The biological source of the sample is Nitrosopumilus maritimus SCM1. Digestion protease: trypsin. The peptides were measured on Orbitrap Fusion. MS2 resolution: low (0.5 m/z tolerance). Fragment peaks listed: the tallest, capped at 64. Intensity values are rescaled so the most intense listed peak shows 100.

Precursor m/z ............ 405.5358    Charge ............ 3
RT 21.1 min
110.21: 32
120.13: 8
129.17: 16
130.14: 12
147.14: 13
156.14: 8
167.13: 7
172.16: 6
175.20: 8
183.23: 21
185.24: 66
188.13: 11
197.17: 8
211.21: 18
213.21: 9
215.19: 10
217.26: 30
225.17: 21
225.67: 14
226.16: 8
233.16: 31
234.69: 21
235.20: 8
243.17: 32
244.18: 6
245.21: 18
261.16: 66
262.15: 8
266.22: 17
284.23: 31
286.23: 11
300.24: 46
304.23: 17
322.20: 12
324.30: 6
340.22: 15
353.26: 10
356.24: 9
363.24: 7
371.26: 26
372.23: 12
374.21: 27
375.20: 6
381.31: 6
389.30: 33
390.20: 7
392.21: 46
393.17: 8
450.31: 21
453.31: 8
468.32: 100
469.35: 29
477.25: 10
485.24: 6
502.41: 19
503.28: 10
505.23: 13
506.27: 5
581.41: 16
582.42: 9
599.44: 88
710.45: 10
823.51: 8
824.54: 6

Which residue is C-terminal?
That is lysine (K).

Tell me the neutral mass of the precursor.
The calculation (m/z − 1.00728) × 3 returns 1213.586 Da.

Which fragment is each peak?
  147.14 y(1)+ +K
  284.23 y(2)+ +H
  371.26 y(3)+ +S
  468.32 y(4)+ +P
  234.69 y(4)++
  581.41 y(5)+ +I
  710.45 y(6)+ +E
  823.51 y(7)+ +L
  261.16 b(2)+ +ME
  392.21 b(3)+ +M
  505.23 b(4)+ +L
  129.17 y(1)-H2O+
  266.22 y(2)-H2O+
  353.26 y(3)-H2O+
  450.31 y(4)-H2O+
  243.17 b(2)-H2O+
  233.16 a(2)+
  477.25 a(4)+
  374.21 b(3)-H2O+ or b(6)++
  110.21 imm. H
  393.17 b(3)+ 13C
  469.35 y(4)+ 13C
  506.27 b(4)+ 13C

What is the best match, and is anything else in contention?
#1 MEMLEIPSHK, probability 99%

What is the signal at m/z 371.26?
The ion y(3)+ gives the peak at m/z 371.26; it corresponds to the last 3 residues (SHK), charge 1+.

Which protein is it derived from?
CTP synthase (pyrG, A9A2A4), residues 492 to 501.

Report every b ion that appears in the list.
b2, b3 and b4.